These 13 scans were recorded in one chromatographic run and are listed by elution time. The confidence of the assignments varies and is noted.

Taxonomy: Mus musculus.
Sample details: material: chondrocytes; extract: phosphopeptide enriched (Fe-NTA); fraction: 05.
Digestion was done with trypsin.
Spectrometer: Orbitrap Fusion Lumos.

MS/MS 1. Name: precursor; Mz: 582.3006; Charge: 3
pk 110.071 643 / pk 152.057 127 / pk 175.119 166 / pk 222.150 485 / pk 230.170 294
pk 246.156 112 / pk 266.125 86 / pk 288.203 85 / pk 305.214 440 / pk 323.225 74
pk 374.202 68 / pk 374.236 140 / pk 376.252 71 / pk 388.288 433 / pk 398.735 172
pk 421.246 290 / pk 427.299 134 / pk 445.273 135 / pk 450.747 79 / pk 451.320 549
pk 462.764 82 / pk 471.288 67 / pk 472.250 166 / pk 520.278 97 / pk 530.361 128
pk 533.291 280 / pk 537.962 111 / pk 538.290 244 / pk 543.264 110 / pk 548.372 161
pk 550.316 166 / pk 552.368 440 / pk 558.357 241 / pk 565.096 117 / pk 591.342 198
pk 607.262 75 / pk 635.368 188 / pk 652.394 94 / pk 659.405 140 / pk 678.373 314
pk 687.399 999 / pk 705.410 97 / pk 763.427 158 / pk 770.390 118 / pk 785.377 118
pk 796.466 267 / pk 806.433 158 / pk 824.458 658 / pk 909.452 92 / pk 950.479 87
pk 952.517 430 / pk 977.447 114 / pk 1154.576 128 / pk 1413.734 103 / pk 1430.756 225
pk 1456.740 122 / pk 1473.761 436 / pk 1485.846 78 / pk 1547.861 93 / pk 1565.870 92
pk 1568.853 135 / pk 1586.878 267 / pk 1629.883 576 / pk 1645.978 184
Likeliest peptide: unidentified
Measured neutral mass: 1743.880 Da

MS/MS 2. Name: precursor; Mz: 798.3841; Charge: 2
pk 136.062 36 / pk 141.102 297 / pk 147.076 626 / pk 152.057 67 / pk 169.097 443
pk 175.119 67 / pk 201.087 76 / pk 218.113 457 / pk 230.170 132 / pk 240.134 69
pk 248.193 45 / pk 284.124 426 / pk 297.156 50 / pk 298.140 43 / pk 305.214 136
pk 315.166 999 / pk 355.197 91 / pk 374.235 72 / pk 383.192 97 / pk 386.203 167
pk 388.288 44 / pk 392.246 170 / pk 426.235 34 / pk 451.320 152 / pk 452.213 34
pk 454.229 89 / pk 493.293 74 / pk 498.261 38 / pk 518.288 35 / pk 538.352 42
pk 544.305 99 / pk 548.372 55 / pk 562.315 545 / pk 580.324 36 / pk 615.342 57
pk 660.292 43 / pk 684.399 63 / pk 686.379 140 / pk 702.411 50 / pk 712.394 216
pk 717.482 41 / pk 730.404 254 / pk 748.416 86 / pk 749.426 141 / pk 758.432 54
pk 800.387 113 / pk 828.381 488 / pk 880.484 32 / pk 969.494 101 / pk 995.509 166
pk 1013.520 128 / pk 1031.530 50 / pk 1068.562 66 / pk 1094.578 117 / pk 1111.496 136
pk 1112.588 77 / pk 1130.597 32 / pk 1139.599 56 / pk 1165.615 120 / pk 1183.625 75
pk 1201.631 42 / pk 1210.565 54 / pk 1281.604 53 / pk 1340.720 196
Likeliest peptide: [TMTpro]-STS[Phospho]PAPADVAPAQ (prob. 0.99)
Modified residues: a TMTpro tag on the N-terminus and phosphorylation on S3; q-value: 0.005; Measured neutral mass: 1594.754 Da; Residues whose order the peaks leave open: P4-A5, P6-D8
What each peak is: y3 (315.166); y1 (147.076); b3-H3PO4 (562.315); b5 (828.381); y2 (218.113); internal PA (169.097); internal PAD (284.124); internal PA-CO (141.102); b5-H3PO4 (730.404); b1 (392.246); y4 (386.203); b8 (1111.496); intact tag (305.214); b8-H3PO4 (1013.520); a5 (800.387); internal PADV (383.192); internal PADVA (454.229); b9-H3PO4 (1112.588); y2-NH3 (201.087); b10-H3PO4 (1183.625); b2 (493.293); internal APA (240.134); b9 (1210.565); b10 (1281.604); y3-H2O (297.156); b3 (660.292); y3-NH3 (298.140); internal PAPAD (452.213)

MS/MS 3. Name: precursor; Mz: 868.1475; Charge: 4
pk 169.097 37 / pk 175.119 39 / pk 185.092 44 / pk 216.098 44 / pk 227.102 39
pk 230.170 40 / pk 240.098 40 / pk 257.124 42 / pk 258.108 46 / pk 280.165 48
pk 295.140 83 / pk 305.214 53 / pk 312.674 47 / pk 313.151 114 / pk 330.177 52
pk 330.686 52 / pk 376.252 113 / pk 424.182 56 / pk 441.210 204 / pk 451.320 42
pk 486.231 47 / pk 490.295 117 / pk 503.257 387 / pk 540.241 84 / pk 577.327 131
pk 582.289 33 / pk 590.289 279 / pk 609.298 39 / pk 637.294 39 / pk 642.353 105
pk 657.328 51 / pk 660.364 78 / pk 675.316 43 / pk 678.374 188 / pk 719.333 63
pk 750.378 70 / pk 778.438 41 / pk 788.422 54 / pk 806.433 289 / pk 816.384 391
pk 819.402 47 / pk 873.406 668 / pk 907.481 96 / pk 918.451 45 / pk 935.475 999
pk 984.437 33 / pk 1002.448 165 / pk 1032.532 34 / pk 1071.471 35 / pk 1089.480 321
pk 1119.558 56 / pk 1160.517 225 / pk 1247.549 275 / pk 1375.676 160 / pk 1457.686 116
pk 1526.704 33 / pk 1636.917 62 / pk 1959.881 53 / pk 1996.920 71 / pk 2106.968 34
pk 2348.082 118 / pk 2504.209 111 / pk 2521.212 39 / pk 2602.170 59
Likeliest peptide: [TMTpro]-ANSTQEPSQQPASSGAS[Phospho]PLSASEGPESPGSSR (prob. 0.80); or [TMTpro]-ANSTQEPSQQPAS[Phospho]SGASPLSASEGPESPGSSR (prob. 0.10); or [TMTpro]-ANSTQEPSQQPASS[Phospho]GASPLSASEGPESPGSSR (prob. 0.10)
The site of the modification is ambiguous.
Measured neutral mass: 3468.561 Da
What each peak is (best match): b6 (935.475); y9 (873.406); y8 (816.384); y5 (503.257); y11 (1089.480); b5 (806.433); y6 (590.289); y13 (1247.549); y12 (1160.517); internal PSQQ (441.210); b4 (678.374); y10 (1002.448); b10 (1375.676); b3 (577.327); b2 (490.295); y15 (1457.686); internal PSQ (313.151); b1 (376.252); a6 (907.481); internal PSQ-H2O (295.140); b4-H2O (660.364); y22-H3PO4 (1996.920); y7 (719.333); b8 (1119.558); b5-H2O (788.422); intact tag (305.214); y5-NH3 (486.231); internal QE (258.108); b6-NH3 (918.451); internal PS (185.092); internal SQ (216.098); internal QQ (257.124); a5 (778.438); internal QE-H2O (240.098); internal PSQQPA (609.298); y1 (175.119); internal EP (227.102); internal PA (169.097); y11-H2O (1071.471); b7 (1032.532); y10-H2O (984.437); y16-H3PO4 (1526.704)

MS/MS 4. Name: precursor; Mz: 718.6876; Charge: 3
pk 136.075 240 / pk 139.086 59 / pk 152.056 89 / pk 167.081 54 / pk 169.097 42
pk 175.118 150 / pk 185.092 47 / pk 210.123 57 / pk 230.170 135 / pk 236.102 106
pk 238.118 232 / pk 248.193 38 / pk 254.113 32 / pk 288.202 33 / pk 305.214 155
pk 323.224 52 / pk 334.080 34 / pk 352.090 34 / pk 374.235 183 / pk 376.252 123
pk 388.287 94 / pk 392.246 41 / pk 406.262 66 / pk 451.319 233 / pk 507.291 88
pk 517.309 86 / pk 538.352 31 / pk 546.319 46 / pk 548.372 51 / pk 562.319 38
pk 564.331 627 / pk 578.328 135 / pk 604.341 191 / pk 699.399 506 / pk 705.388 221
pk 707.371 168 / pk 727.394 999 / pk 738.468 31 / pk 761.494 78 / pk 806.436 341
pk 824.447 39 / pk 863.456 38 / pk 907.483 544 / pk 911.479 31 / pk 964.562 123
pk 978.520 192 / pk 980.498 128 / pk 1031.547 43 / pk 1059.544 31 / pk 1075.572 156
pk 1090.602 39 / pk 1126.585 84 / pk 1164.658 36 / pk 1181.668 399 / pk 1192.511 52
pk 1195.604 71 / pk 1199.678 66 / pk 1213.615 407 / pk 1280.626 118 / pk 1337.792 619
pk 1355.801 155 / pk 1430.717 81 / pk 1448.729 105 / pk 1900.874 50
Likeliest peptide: [TMTpro]-TTGYPSS[Phospho]PATTTSGTALR selected as M+1 (prob. 0.98)
Modified residues: a TMTpro tag on the N-terminus and phosphorylation on S7; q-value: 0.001; Measured neutral mass: 2153.041 Da (M+1 peak); Residues whose order the peaks leave open: T2-G3, G14-A16
What each peak is: b4 (727.394); b3 (564.331); y9 (907.483); a4 (699.399); y8 (806.436); imm(Y) (136.075); y7 (705.388); y10 (978.520); y6 (604.341); y11 (1075.572); intact tag (305.214); y1 (175.118); b7-H3PO4 (980.498); y5 (517.309); b1 (406.262); internal PS-H2O (167.081); internal PS (185.092); b3-H2O (546.319); internal PA (169.097); b5 (824.447); internal PSS[Phospho] (352.090); internal PSS[Phospho]-H2O (334.080); y2 (288.202); b6 (911.479)

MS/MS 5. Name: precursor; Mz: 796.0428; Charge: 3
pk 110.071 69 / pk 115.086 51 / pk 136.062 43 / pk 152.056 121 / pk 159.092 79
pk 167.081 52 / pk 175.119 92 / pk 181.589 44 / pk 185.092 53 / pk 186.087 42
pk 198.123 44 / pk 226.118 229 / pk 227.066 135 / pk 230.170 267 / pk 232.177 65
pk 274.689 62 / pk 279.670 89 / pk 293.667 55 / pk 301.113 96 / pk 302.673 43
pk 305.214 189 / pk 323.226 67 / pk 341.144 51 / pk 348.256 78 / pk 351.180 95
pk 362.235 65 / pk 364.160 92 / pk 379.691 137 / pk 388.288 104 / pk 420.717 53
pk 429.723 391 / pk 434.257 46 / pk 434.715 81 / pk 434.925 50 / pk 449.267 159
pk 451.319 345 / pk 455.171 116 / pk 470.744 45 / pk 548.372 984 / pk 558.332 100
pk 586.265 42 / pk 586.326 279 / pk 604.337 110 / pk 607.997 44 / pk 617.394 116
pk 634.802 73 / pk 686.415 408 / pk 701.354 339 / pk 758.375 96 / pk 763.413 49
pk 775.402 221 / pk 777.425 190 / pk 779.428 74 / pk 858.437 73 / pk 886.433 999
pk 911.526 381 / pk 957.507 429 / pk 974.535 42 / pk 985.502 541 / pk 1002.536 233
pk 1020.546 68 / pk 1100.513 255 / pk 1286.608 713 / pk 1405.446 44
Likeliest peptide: [TMTpro]-GSHN[Deamidated]GQVWDPQC[Carbamidomethyl]S[Phospho]PK[TMTpro] (prob. 0.90)
Modified residues: a TMTpro tag on the N-terminus, deamidation on N4, carbamidomethylation on C12, phosphorylation on S13 and a TMTpro tag on K15; Measured neutral mass: 2385.107 Da; Residues whose order the peaks leave open: W8-D9, P10-S13
What each peak is: b6 (886.433); y2 (548.372); b9 (1286.608); b7 (985.502); a7 (957.507); y1 (451.319); b4 (701.354); b3 (586.326); y6 (1100.513); y6-H3PO4 (1002.536); internal PQ (226.118); y4-H3PO4 (777.425); intact tag (305.214); b2 (449.267); b5++ (379.691); y3-H3PO4 (617.394); a3 (558.332); internal N[Deamidated]GQ (301.113); b5 (758.375); b4++ (351.180); b6-H2O++ (434.715); imm(W) (159.092); b9-H2O++ (634.802); a6 (858.437); imm(H) (110.071); b1 (362.235); y2++ (274.689); b3++ (293.667); internal DPQ (341.144); internal PQ-CO (198.123); internal GQ (186.087)

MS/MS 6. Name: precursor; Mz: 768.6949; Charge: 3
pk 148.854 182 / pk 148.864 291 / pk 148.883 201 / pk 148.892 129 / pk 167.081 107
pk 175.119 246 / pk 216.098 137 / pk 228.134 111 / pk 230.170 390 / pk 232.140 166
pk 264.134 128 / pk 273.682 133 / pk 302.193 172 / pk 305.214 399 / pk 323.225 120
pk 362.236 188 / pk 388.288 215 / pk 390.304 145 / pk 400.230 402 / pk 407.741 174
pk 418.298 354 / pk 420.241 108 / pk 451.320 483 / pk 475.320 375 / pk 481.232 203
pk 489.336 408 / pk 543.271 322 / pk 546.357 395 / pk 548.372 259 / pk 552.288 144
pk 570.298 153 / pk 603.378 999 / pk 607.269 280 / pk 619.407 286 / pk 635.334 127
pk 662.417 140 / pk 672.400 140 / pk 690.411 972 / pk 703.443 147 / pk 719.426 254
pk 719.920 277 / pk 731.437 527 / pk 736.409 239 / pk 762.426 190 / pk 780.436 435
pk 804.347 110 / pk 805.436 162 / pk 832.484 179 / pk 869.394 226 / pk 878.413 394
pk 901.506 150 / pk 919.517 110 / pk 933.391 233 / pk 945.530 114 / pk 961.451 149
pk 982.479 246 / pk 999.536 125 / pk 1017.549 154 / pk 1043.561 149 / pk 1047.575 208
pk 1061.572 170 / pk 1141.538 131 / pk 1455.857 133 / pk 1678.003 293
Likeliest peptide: [TMTpro]-GIQSPGTSQIEQS[Phospho]PMM[Oxidation]GR (prob. 0.55); or [TMTpro]-GIQSPGTSQIEQS[Phospho]PM[Oxidation]MGR (prob. 0.40)
The site of the modification is ambiguous.
Measured neutral mass: 2303.063 Da
What each peak is (best match): b3 (603.378); b4 (690.411); intact tag (305.214); b2 (475.320); y5-CH4SO (543.271); y5 (607.269); y1 (175.119); y8-H3PO4 (933.391); b1 (362.236); y2 (232.140); b4-H2O (672.400); a4 (662.417); b7 (945.530); y7-H3PO4 (804.347)

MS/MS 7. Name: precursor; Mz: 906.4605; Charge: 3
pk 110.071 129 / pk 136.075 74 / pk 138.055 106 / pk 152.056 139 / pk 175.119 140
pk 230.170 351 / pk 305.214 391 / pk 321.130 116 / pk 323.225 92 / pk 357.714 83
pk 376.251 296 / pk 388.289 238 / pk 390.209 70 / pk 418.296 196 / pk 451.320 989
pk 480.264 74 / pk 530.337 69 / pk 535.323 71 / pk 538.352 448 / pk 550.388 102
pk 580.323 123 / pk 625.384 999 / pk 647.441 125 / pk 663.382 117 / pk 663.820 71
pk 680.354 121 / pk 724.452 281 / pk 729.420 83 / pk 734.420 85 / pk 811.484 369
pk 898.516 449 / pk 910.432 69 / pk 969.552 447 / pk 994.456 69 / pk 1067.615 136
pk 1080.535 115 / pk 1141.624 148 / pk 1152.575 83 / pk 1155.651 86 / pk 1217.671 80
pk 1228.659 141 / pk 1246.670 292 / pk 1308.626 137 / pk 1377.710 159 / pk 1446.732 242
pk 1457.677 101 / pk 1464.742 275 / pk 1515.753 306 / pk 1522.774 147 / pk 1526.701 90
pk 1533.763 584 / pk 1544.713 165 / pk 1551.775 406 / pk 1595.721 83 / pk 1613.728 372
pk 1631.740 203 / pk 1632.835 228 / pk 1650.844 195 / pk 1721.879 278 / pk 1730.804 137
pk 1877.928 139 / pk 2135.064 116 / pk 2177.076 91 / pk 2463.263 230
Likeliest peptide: [TMTpro]-RS[Phospho]PSASSLSSMSSVASSVSSK[TMTpro] (prob. 0.80); or [TMTpro]-RSPS[Phospho]ASSLSSMSSVASSVSSK[TMTpro] (prob. 0.15)
The site of the modification is ambiguous.
Measured neutral mass: 2716.360 Da
What each peak is (best match): y3 (625.384); y1 (451.320); y6 (898.516); y2 (538.352); y7 (969.552); b13-H3PO4 (1551.775); intact tag (305.214); y5 (811.484); b10-H3PO4 (1246.670); y4 (724.452); b15-H3PO4 (1721.879); b12-H3PO4 (1464.742); b13-H2O (1631.740); b14-H3PO4 (1650.844); b12-H2O (1544.713); b11-H3PO4 (1377.710); b14-H2O (1730.804); b9-H3PO4++ (580.323); b11-H2O (1457.677); y9 (1155.651); b8-H2O (1152.575); b4-H3PO4++ (357.714); b7-H3PO4++ (480.264); b10-H2O++ (663.820); b15++ (910.432); b2-H3PO4 (530.337)

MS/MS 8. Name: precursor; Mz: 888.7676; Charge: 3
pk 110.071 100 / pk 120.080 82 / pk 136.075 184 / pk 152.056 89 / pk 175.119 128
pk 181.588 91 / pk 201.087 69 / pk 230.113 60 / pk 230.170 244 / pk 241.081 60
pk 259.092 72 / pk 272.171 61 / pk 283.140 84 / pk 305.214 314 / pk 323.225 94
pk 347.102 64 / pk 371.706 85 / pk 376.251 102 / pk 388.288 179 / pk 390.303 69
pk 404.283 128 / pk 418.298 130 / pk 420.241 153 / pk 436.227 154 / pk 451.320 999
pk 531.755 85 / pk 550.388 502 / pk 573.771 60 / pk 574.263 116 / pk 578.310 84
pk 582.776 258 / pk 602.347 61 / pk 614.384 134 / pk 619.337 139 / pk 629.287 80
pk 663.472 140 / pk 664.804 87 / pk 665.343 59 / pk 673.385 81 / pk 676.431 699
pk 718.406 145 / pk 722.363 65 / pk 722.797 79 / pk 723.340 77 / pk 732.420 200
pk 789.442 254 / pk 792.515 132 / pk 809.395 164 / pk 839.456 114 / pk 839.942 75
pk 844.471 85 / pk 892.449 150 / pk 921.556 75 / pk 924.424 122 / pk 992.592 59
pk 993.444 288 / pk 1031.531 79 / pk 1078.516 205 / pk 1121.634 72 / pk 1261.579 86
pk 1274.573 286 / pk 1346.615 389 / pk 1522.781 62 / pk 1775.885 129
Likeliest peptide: [TMTpro]-N[Deamidated]GT[Phospho]SGSDSPGQAVEAEEIVK[TMTpro] (prob. 0.90)
Modified residues: a TMTpro tag on the N-terminus, deamidation on N1, phosphorylation on T3 and a TMTpro tag on K20; Measured neutral mass: 2663.281 Da; Residues whose order the peaks leave open: G2-V13
What each peak is: y1 (451.320); y2 (550.388); b12-H3PO4 (1346.615); intact tag (305.214); b8-H3PO4 (993.444); b1 (420.241); y3 (663.472); y4 (792.515); internal PGQ (283.140); y5 (921.556); y7 (1121.634); y8-NH3++ (602.347); y6 (992.592)

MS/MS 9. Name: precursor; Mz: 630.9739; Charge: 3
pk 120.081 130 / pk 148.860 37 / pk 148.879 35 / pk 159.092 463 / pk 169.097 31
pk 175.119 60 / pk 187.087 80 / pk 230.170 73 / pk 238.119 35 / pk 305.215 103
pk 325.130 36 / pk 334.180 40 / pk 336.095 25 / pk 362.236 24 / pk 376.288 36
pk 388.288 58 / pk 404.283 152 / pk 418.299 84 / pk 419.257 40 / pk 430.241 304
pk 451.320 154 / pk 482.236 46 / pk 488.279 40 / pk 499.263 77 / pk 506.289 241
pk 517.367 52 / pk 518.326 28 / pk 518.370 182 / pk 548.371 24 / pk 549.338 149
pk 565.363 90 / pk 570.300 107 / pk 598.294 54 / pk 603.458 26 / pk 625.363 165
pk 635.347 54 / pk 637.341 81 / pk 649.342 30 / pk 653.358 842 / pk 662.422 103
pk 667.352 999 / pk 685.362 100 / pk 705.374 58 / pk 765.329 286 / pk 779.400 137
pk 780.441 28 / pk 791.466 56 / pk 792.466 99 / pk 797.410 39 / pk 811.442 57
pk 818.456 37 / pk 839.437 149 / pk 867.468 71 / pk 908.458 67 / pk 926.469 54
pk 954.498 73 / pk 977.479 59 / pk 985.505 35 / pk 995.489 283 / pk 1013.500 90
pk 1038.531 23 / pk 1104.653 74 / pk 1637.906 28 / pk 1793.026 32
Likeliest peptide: [TMTpro]-GGSFWSSIPAS[Phospho]PASR (prob. 0.99)
Modified residues: a TMTpro tag on the N-terminus and phosphorylation on S11; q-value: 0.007; Measured neutral mass: 1889.900 Da; Residues whose order the peaks leave open: P9-S11, P12-S14
What each peak is: y7-H3PO4 (667.352); b4 (653.358); imm(W) (159.092); y4 (430.241); y7 (765.329); b7-H2O (995.489); b3 (506.289); a4 (625.363); b5 (839.437); imm(F) (120.081); y6-H3PO4 (570.300); intact tag (305.215); b7 (1013.500); y5-H3PO4 (499.263); y10-H3PO4 (954.498); y9-H3PO4 (867.468); b6-H2O (908.458); y1 (175.119); a5 (811.442); b6 (926.469); b4-H2O (635.347); b2 (419.257); b3-H2O (488.279); y7-H3PO4++ (334.180); a7 (985.505); internal PA (169.097); y8-H3PO4 (780.441); internal PAS[Phospho] (336.095); b1 (362.236)

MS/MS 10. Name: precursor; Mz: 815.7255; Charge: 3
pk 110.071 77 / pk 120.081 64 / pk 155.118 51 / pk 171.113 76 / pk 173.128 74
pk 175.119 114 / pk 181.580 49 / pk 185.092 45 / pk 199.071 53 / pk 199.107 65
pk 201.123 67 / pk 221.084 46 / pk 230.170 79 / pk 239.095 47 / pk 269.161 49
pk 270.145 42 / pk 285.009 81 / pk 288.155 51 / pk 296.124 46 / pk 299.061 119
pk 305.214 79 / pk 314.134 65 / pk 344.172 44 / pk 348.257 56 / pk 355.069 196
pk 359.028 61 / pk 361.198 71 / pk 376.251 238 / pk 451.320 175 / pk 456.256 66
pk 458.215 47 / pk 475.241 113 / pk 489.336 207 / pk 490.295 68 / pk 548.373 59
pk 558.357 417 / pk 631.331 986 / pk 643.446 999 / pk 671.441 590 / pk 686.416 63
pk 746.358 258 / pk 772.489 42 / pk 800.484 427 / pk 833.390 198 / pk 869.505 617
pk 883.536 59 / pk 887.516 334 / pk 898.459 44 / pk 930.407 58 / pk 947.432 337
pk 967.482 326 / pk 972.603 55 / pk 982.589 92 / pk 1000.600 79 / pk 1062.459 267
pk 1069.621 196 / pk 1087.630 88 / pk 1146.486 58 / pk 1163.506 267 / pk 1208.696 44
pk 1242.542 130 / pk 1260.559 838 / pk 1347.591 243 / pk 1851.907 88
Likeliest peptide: [TMTpro]-ALSIES[Phospho]LSPTDNSN[Deamidated]GVNWR (prob. 0.90)
Modified residues: a TMTpro tag on the N-terminus, phosphorylation on S6 and deamidation on N14; Measured neutral mass: 2444.155 Da; Residues whose order the peaks leave open: S3-L7, G15-V16
What each peak is: y5 (631.331); y11 (1260.559); b4-H2O (671.441); b5-H2O (800.484); b3-H2O (558.357); y8 (947.432); b6-H3PO4 (887.516); b6-H2O (967.482); y9 (1062.459); y10 (1163.506); y6 (746.358); y12 (1347.591); b1 (376.251); b2 (489.336); y7 (833.390); y11-H2O (1242.542); y1 (175.119); y3 (475.241); b8-H3PO4 (1087.630); intact tag (305.214); b7-H3PO4 (1000.600); internal PT-CO (171.113); internal LS-CO (173.128); y2 (361.198); internal LS (201.123); internal PTD (314.134); internal PT (199.107); a3 (548.373); y8-NH3 (930.407); y10-NH3 (1146.486); a1 (348.257); y3-NH3 (458.215); internal PTD-H2O (296.124); internal SP (185.092); y2-NH3 (344.172)

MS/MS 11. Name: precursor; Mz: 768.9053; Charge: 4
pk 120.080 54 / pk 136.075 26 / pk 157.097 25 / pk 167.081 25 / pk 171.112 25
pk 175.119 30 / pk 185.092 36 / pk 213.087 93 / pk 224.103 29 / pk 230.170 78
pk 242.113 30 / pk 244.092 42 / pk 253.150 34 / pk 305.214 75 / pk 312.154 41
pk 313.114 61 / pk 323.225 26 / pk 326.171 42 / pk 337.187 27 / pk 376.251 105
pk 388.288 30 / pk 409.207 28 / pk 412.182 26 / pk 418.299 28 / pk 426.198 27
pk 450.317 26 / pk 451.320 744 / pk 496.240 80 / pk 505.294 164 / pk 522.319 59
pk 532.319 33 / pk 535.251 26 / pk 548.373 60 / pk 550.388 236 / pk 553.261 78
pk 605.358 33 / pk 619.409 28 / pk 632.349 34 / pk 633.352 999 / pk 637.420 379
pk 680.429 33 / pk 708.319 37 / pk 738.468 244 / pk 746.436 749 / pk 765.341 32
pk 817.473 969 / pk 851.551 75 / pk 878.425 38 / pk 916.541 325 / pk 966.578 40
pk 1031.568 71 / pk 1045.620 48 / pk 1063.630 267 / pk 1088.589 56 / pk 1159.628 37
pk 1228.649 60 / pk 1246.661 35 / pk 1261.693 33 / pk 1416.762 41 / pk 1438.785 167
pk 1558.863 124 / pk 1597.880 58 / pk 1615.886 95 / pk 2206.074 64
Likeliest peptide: [TMTpro]-AEQLAVN[Deamidated]GASLGPS[Phospho]ISEPDLTSVK[TMTpro] (prob. 0.90)
Modified residues: a TMTpro tag on the N-terminus, deamidation on N7, phosphorylation on S14 and a TMTpro tag on K24; Measured neutral mass: 3071.592 Da; Residues whose order the peaks leave open: L11-G12, P13-E17
What each peak is: b3 (633.352); b5 (817.473); b4 (746.436); y1 (451.320); y3 (637.420); b6 (916.541); y7 (1063.630); y4 (738.468); y2 (550.388); b2 (505.294); y12-H3PO4 (1558.863); b1 (376.251); y13-H3PO4 (1615.886); internal PD (213.087); y5 (851.551); intact tag (305.214); b7 (1031.568); b10-H2O (1228.649); b8 (1088.589); y7-H2O (1045.620); internal PDL (326.171); internal N[Deamidated]GA (244.092); b12 (1416.762); y6 (966.578); b9 (1159.628); internal PD-CO (185.092); b10 (1246.661); y9-H2O (1261.693); a3 (605.358); y7++ (532.319); y3-H2O (619.409); internal AV (171.112)

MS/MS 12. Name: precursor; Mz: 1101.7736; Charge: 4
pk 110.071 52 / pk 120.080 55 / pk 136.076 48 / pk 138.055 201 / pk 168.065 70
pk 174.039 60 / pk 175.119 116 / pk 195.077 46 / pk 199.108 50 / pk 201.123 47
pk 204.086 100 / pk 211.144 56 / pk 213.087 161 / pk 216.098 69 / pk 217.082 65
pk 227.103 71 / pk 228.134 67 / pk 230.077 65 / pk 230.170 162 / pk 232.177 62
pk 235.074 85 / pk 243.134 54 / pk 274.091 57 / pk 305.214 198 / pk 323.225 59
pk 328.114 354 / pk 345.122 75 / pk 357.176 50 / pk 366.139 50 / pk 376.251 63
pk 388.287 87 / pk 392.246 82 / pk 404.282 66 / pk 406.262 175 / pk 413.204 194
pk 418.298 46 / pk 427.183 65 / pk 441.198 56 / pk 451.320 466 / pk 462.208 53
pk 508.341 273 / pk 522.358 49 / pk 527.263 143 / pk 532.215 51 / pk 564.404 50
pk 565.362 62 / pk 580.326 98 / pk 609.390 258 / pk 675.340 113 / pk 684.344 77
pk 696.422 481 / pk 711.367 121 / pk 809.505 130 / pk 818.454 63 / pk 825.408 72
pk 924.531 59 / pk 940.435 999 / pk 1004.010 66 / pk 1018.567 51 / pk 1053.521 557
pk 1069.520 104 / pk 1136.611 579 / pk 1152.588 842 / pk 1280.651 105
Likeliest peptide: [TMTpro]-SM[Oxidation]S[Phospho]MNDLVQSMVLAGGQWTGSTENLEVPDDISTGK[TMTpro] selected as M+2 (prob. 0.10); or [TMTpro]-SMS[Phospho]M[Oxidation]NDLVQSMVLAGGQWTGSTENLEVPDDISTGK[TMTpro] selected as M+2 (prob. 0.10); or [TMTpro]-SM[Oxidation]S[Phospho]MN[Deamidated]DLVQSMVLAGGQWTGSTENLEVPDDISTGK[TMTpro] selected as M+1 (prob. 0.10); or [TMTpro]-SM[Oxidation]S[Phospho]MNDLVQSMVLAGGQWTGSTEN[Deamidated]LEVPDDISTGK[TMTpro] selected as M+1 (prob. 0.10)
Measured neutral mass: 4403.065 Da (M+2 peak)
What each peak is (best match): y8 (1136.611); y4 (696.422); y1 (451.320); internal PDD (328.114); y2 (508.341); y3 (609.390); intact tag (305.214); y5 (809.505); b1 (392.246); internal VPDD (427.183); y6 (924.531); internal EVPD (441.198); internal ENL (357.176)

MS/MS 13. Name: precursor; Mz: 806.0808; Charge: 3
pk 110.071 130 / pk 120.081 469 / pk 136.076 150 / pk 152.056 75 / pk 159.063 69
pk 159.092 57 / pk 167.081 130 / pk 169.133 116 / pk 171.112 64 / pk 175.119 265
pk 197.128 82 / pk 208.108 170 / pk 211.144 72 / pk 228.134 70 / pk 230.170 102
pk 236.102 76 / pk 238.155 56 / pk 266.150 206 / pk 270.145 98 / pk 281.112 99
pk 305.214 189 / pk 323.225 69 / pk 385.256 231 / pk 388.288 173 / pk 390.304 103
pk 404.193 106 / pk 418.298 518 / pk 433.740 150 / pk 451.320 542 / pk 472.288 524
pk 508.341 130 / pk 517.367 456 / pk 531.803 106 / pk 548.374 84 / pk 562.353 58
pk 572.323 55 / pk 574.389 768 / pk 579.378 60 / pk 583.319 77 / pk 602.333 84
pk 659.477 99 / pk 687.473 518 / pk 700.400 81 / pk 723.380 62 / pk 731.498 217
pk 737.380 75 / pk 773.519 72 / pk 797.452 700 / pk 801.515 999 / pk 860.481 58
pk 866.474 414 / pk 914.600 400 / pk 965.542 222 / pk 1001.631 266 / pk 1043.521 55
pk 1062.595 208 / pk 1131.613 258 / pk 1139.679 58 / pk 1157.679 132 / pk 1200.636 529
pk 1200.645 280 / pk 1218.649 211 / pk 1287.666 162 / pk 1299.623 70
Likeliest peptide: [TMTpro]-LVGLNLSSS[Phospho]PVS[Phospho]PVESPLR selected as M+1 (prob. 0.80); or [TMTpro]-LVGLNLSS[Phospho]SPVS[Phospho]PVESPLR selected as M+1 (prob. 0.20)
The site of the modification is ambiguous.
Measured neutral mass: 2415.221 Da (M+1 peak)
What each peak is (best match): b5 (801.515); b3 (574.389); y7 (797.452); y4 (472.288); b1 (418.298); b4 (687.473); b2 (517.367); y8-H3PO4 (866.474); b6 (914.600); b7 (1001.631); y1 (175.119); y3 (385.256); y9-H3PO4 (965.542); y10-H3PO4 (1062.595); intact tag (305.214); y8-H3PO4++ (433.740); b9-H3PO4 (1157.679); internal PV-CO (169.133); y10-H3PO4++ (531.803); a1 (390.304); a4 (659.477); internal PV (197.128); y6 (700.400); y5-H2O (583.319); internal PL (211.144); a5 (773.519); y4-NH3++ (228.134); internal GL (171.112)